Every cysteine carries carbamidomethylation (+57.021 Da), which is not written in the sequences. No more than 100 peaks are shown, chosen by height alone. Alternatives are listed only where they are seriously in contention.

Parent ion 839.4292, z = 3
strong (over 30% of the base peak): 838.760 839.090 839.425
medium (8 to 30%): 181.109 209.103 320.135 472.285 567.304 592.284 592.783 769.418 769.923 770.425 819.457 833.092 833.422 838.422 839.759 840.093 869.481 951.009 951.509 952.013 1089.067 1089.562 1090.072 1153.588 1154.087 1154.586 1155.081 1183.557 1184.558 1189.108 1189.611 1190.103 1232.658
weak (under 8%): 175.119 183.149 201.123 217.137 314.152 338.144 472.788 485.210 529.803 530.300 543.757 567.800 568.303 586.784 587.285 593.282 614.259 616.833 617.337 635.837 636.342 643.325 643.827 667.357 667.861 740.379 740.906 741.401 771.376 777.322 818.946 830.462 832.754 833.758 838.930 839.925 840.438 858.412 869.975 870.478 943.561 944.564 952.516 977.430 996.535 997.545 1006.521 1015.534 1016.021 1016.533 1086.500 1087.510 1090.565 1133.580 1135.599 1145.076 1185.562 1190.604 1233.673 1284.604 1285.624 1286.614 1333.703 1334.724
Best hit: LSYKYDLLHVTPPMSPPECLR, high
Elemental formula: C114H178N28O32S2; Calculated mass: 2515.2603 Da; Bond coverage: 9 of 20; Protein match: Sulfide:quinone oxidoreductase, mitochondrial (NEMVEDRAFT_v1g157740, A7REX4); Position in protein: 277-297; Species: Nematostella vectensis
Ions assigned: 175.119 (y1), 201.123 (b2), 543.757 (y9²⁺), 567.304 (b9²⁺), 567.800 (b9²⁺ iso1), 568.303 (b9²⁺ iso2), 592.284 (y10²⁺), 592.783 (y10²⁺ iso1), 593.282 (y10²⁺ iso2), 616.833 (b10²⁺), 617.337 (b10²⁺ iso1), 667.357 (b11²⁺), 667.861 (b11²⁺ iso1), 771.376 (y6), 839.425 (parent³⁺), 839.759 (parent³⁺ iso1), 840.093 (parent³⁺ iso2), 858.412 (y7), 996.535 (b8), 997.545 (b8 iso1), 1086.500 (y9), 1087.510 (y9 iso1), 1133.580 (b9), 1183.557 (y10), 1184.558 (y10 iso1), 1185.562 (y10 iso2), 1232.658 (b10), 1284.604 (y11), 1333.703 (b11)

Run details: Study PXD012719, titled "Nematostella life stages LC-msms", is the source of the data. Taxon: Nematostella vectensis. Protein cleavage by trypsin. Instrument: Q Exactive, HCD.